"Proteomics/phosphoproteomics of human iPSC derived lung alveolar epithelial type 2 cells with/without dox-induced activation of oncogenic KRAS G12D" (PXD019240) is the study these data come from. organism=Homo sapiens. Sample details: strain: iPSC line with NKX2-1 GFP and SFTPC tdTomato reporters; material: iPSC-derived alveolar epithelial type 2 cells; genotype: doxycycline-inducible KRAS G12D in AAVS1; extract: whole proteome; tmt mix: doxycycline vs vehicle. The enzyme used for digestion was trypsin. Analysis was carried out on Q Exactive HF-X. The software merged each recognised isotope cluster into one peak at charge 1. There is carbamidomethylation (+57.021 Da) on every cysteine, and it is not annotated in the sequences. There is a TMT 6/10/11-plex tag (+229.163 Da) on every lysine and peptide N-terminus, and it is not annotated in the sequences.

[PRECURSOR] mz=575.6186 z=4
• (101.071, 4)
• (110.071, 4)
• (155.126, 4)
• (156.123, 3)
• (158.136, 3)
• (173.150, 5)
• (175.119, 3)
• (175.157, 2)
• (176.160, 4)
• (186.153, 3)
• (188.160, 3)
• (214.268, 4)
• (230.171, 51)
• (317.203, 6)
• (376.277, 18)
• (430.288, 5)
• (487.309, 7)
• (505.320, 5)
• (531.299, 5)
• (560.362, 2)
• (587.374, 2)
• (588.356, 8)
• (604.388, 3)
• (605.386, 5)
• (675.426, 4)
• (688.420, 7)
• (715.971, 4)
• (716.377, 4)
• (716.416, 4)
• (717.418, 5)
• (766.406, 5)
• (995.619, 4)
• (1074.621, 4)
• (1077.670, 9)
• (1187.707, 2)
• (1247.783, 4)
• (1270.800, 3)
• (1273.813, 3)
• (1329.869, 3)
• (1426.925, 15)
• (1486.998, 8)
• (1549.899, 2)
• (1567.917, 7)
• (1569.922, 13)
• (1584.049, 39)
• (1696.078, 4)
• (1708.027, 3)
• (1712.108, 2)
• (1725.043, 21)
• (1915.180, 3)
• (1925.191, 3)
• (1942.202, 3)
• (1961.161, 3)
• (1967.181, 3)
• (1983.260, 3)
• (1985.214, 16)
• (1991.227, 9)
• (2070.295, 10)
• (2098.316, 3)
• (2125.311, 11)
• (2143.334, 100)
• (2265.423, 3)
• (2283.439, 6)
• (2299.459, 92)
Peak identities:
376.277 y(1)+
505.320 y(2)+
604.388 y(3)+
675.426 y(4)+
1486.998 y(7)+
1584.049 y(8)+
1712.108 y(9)+
1983.260 y(12)+
317.203 b(1)+
430.288 b(2)+
487.309 b(3)+
588.356 b(4)+
716.416 b(5)+
1696.078 b(10)+
560.362 a(4)+
688.420 a(5)+
2299.459 parent+
101.071 imm. Q
230.171 tag ion
Match: SLGTQPPKKAVEK
Probability: 99%
PTMs: only the fixed ones; Formula: C93[13C]16H187N21[15N]4O27; Monoisotopic mass: 2298.4446 Da; Matched intensity: 45%; Cleavages seen: 10 of 12; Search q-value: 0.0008; Taxon: Homo sapiens; Precursor neutral mass: 2298.445 Da; Order not fixed by the main ion series: P7-K9